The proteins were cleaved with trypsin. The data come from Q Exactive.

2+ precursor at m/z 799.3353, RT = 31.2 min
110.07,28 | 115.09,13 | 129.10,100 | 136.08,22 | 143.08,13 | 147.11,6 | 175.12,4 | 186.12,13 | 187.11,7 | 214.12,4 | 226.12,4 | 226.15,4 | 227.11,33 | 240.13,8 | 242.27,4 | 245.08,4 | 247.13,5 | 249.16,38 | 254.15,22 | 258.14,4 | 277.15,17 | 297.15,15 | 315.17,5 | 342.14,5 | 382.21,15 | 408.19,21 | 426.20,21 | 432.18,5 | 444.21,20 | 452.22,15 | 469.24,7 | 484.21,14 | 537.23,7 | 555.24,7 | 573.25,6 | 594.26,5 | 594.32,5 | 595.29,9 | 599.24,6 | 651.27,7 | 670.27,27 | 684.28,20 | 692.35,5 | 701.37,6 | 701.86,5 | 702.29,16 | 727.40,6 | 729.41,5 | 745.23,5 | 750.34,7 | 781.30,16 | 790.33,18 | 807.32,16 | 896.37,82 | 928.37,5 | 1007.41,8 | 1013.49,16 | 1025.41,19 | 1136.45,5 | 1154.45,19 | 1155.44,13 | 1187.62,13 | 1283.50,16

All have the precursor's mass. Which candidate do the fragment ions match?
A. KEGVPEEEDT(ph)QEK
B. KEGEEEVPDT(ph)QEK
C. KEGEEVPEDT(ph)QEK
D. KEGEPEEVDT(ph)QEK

It's B: KEGEEEVPDT(ph)QEK.

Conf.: 85%
Not ruled out: KEGEEEPVDT(ph)QEK, 10%
Labelled peaks, assuming the first: 147.11 [y1+], 896.37 [y7+], 1025.41 [y8+], 1154.45 [y9+], 1283.50 [y10+], 258.14 [b2+], 315.17 [b3+], 444.21 [b4+], 573.25 [b5+], 702.29 [b6+], 129.10 [y1-H2O+], 1007.41 [y8-H2O+], 1136.45 [y9-H2O+], 240.13 [b2-H2O+], 297.15 [b3-H2O+], 426.20 [b4-H2O+], 555.24 [b5-H2O+], 684.28 [b6-H2O+], 750.34 [precursor-H3PO4++], 790.33 [precursor-H2O++]